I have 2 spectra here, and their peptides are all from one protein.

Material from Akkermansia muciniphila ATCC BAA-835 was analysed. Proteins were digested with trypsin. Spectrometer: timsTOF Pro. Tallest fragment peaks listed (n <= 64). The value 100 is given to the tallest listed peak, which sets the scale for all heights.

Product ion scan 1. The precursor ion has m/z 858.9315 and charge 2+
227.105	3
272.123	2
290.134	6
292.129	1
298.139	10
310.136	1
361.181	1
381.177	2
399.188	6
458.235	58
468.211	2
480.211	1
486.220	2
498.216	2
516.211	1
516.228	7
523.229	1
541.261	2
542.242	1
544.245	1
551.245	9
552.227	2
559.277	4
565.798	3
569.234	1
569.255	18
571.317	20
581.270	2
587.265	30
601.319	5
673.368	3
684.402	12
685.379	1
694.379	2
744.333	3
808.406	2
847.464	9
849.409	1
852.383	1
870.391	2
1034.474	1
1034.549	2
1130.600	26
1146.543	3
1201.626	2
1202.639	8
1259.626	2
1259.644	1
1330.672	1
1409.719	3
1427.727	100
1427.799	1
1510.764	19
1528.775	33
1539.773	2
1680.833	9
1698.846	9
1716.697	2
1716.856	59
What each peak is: 361.18 [y3 +ADR], 458.24 [y4 +P], 571.32 [y5 +I], 684.40 [y6 +I], 847.46 [y7 +Y], 1130.60 [y9 +PW], 565.80 [y9(2+)], 1201.63 [y10 +A], 601.32 [y10(2+)], 1330.67 [y11 +E], 1528.78 [y13 +TP], 808.41 [y14(2+) +S], 290.13 [b3 +TST], 516.23 [b5 +PE], 587.27 [b6 +A], 870.39 [b8 +PW], 1146.54 [b10 +YI], 1259.63 [b11 +I], 1427.73 [b13 +PA], 1510.76 [y13-H2O], 272.12 [b3-H2O], 498.22 [b5-H2O], 569.26 [b6-H2O], 852.38 [b8-H2O], 1716.86 [p], 298.14 [int PEA], 399.19 [int TPEA], 581.27 [int PEAPW], 673.37 [int PWYII], 744.33 [int PEAPWY]
Call: TSTPEAPWYIIPADR
Probability: 0.99
Alternative assignments: none

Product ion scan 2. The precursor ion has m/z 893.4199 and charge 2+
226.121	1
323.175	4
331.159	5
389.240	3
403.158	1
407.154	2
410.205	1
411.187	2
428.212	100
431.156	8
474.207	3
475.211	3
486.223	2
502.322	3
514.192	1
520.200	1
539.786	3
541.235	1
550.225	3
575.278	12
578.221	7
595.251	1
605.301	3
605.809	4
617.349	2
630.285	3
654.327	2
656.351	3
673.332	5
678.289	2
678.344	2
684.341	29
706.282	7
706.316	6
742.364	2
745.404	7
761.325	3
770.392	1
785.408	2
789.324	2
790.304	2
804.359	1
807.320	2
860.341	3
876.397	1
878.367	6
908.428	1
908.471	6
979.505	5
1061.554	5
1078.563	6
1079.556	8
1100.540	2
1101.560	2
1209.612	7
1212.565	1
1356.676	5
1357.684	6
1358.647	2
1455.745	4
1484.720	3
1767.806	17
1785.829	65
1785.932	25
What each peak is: 389.24 [y3 +IEK], 502.32 [y4 +L], 617.35 [y5 +D], 745.40 [y6 +Q], 908.47 [y7 +Y], 979.51 [y8 +A], 678.34 [y11(2+) +FQT], 1484.72 [y12 +E], 431.16 [b3 +WDE], 578.22 [b4 +F], 706.28 [b5 +Q], 807.32 [b6 +T], 878.37 [b7 +A], 789.32 [b6-H2O], 790.30 [b6-NH3], 403.16 [a3], 550.23 [a4], 678.29 [a5], 1785.83 [p]
Call: WDEFQTAYQDLIEK
Probability: 0.99
Alternative assignments: none

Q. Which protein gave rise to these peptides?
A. Nudix hydrolase domain-containing protein (Amuc_0467, B2UNT5).

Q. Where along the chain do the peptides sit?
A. WDEFQTAYQDLIEK (382-395), TSTPEAPWYIIPADR (396-410).

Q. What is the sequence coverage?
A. covered=29; length=447 residues; coverage=6%